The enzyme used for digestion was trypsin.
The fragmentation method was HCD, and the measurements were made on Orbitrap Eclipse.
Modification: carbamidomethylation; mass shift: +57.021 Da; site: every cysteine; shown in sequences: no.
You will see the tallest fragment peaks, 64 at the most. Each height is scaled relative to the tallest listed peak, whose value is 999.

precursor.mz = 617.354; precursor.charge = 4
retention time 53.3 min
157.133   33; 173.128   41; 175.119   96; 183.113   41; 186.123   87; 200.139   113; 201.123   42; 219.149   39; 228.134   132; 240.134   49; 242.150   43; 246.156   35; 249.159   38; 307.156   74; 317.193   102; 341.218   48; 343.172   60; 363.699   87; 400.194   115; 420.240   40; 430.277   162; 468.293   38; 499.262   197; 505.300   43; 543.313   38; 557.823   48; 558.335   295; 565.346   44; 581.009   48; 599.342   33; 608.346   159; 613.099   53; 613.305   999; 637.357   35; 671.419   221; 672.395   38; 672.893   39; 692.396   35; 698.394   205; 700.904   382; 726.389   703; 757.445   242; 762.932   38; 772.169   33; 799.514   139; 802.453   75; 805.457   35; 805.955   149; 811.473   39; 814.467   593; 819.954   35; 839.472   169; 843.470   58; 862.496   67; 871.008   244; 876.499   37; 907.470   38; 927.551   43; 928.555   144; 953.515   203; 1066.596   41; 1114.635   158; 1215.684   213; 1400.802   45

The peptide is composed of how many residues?
Its length is 22 residues.

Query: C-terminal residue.
Arginine (R).

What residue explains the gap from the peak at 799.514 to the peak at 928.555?
The gap comes to 129.041. The residue that fits is glutamate (E), residue mass 129.043.

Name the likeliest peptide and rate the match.
RADGVNILNLGKTWEKLQLAAR, 0.99

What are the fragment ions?
  175.119 y1
  246.156 y2
  317.193 y3
  430.277 y4
  558.335 y5
  671.419 y6
  799.514 y7
  928.555 y8
  1114.635 y9
  557.823 y9++
  1215.684 y10
  608.346 y10++
  672.395 y11++
  1400.802 y12
  700.904 y12++
  757.445 y13++
  505.300 y13+++
  814.467 y14++
  543.313 y14+++
  871.008 y15++
  581.009 y15+++
  927.551 y16++
  343.172 b3
  400.194 b4
  499.262 b5
  613.305 b6
  307.156 b6++
  726.389 b7
  363.699 b7++
  839.472 b8
  420.240 b8++
  953.515 b9
  1066.596 b10
  692.396 y12-NH3++
  805.457 y14-H2O++
  805.955 y14-NH3++
  862.496 y15-NH3++
  698.394 a7
  811.473 a8
  613.099 precursor-NH3++++
  186.123 internal-GK
  200.139 internal-NI-CO
  228.134 internal-NI
  242.150 internal-LQ
  341.218 internal-NIL
  672.893 y11++ isotope

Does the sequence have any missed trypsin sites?
The count is 3, after R1, K12 and K16.